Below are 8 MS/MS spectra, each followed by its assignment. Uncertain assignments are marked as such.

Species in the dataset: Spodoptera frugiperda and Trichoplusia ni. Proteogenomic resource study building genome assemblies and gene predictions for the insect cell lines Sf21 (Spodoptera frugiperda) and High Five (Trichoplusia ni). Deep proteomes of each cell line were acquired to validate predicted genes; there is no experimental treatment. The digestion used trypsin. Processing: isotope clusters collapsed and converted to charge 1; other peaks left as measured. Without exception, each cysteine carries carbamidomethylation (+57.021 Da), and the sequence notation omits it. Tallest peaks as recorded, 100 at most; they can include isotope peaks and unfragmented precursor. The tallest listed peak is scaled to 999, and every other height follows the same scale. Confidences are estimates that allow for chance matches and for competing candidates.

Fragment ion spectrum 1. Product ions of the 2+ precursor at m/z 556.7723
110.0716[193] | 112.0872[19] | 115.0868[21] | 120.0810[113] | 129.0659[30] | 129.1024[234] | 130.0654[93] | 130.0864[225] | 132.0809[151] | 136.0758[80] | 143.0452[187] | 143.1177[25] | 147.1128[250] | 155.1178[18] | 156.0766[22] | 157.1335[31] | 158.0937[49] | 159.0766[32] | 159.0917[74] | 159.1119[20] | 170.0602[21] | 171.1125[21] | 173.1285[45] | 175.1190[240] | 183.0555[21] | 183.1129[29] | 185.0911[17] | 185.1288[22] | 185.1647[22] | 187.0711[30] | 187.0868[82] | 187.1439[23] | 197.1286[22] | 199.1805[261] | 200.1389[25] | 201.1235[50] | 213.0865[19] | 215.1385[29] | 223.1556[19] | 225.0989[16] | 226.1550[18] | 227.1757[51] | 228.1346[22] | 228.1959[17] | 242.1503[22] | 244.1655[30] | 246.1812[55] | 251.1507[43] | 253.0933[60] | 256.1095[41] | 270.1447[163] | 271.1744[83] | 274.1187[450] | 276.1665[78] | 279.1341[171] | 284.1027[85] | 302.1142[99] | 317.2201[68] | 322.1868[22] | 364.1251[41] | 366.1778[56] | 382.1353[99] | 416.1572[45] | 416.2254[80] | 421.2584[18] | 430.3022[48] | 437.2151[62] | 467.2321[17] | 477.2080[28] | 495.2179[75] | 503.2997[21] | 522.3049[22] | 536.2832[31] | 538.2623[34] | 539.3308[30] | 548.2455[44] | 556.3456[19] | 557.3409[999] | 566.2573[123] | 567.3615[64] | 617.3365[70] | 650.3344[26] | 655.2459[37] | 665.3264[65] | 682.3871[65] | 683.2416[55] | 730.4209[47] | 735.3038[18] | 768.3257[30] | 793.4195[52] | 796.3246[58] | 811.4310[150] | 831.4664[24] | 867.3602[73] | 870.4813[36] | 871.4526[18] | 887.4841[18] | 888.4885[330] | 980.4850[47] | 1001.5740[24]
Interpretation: no reliable match

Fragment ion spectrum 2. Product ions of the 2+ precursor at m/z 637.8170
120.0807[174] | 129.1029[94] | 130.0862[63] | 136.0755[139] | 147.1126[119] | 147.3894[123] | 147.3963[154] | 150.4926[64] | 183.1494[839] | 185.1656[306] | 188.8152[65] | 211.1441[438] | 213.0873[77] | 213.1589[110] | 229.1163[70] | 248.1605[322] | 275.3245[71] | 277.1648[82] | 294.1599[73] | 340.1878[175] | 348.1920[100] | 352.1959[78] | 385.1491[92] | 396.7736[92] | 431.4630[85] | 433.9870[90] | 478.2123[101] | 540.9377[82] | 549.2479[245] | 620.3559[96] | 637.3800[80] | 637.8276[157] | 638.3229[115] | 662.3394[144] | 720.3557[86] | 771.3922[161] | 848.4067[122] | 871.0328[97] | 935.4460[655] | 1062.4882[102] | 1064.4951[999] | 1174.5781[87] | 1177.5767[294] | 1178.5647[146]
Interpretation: no confident match

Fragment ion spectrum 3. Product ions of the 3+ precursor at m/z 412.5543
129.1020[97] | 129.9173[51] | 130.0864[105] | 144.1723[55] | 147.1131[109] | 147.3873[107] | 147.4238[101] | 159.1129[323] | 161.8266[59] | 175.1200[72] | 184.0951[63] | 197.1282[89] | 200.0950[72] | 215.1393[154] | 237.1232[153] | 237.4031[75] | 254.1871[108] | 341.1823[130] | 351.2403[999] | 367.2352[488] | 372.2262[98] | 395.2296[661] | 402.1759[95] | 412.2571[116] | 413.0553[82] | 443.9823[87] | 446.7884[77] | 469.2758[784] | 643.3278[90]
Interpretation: unidentified

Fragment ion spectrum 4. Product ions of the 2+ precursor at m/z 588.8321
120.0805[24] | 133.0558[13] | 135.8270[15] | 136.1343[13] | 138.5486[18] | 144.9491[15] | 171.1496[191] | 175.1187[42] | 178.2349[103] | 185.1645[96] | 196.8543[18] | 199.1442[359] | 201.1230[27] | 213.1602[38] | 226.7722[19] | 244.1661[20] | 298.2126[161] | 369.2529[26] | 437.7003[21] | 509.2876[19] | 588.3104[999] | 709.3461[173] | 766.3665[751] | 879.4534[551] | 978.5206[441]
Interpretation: none found

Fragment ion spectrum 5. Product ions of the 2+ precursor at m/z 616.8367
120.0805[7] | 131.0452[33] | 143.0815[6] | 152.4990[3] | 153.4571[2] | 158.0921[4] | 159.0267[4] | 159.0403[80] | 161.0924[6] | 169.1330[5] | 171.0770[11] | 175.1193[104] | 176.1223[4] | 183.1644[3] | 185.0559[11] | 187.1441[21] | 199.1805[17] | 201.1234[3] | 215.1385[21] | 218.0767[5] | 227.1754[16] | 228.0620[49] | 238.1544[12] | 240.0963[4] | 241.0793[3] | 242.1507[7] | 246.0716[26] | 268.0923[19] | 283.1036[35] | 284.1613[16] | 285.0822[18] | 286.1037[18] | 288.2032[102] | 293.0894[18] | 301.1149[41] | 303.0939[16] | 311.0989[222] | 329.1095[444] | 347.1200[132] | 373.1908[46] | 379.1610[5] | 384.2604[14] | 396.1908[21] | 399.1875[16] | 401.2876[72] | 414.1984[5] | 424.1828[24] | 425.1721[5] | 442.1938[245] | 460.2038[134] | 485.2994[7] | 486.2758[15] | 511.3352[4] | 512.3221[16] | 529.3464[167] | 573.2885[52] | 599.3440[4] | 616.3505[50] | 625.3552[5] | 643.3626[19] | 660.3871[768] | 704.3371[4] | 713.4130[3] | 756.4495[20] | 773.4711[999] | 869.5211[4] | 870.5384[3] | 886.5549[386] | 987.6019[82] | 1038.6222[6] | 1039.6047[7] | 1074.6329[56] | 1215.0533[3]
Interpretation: unassigned

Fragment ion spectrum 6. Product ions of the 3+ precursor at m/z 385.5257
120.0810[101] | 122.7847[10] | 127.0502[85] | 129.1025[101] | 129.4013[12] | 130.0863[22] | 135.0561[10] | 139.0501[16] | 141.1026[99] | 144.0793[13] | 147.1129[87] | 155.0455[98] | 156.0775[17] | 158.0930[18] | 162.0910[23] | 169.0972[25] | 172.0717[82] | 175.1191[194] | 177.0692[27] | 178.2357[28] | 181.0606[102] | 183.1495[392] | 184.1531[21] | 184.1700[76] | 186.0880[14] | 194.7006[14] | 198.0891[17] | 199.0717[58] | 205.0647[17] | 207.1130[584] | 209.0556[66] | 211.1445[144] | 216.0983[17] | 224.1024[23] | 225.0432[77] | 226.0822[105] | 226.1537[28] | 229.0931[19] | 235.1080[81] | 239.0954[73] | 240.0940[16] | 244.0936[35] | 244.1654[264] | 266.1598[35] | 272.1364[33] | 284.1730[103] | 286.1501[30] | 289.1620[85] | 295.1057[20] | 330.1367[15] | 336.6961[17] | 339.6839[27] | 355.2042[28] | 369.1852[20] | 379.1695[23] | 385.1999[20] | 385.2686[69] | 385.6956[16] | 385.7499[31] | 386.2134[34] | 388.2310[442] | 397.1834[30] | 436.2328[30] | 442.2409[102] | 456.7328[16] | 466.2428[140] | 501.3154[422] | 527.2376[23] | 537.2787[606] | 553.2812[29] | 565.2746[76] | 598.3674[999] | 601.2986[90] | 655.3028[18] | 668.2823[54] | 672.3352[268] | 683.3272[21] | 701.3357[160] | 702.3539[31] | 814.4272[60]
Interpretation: ENPIMQSAHK [0.90]
Theoretical neutral mass: 1153.5550 Da; Matched intensity: 12%
Ion assignments:
129.10	y1-H2O
130.09	y1-NH3
147.11	y1
216.10	a2
226.08	b2-H2O
244.09	b2
266.16	y2-H2O
284.17	y2
355.20	y3
442.24	y4
553.28	y5-NH3
683.33	y6-H2O
701.34	y6
814.43	y7

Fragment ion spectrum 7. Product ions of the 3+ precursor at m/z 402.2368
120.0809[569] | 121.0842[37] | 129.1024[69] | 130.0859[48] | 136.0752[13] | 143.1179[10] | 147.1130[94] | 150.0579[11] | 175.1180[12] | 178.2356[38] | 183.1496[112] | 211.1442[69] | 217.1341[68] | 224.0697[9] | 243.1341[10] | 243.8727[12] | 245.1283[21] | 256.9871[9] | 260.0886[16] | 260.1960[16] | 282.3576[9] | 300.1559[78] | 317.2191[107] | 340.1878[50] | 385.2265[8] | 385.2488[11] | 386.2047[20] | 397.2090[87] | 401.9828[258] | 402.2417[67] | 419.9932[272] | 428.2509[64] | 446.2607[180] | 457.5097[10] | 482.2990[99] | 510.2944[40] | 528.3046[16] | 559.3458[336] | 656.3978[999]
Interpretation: no confident match

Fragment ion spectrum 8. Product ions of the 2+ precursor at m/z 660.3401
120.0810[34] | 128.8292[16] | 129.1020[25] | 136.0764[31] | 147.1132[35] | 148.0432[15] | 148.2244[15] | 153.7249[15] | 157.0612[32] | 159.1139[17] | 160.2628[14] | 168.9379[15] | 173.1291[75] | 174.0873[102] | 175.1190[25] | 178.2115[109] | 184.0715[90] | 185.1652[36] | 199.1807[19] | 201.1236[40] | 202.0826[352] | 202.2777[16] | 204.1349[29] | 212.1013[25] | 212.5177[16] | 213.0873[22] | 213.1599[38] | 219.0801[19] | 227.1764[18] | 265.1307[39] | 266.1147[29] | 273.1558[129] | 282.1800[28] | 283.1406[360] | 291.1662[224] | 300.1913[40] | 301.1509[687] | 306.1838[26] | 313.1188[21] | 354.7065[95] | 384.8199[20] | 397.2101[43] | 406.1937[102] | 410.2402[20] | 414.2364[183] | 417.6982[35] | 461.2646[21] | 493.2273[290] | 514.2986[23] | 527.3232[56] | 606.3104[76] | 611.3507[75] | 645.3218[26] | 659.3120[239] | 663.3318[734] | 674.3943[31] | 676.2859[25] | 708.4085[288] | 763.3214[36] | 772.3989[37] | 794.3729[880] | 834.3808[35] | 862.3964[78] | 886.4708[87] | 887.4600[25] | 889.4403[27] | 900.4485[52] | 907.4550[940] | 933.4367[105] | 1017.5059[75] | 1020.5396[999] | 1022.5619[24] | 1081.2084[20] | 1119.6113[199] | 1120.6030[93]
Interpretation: unidentified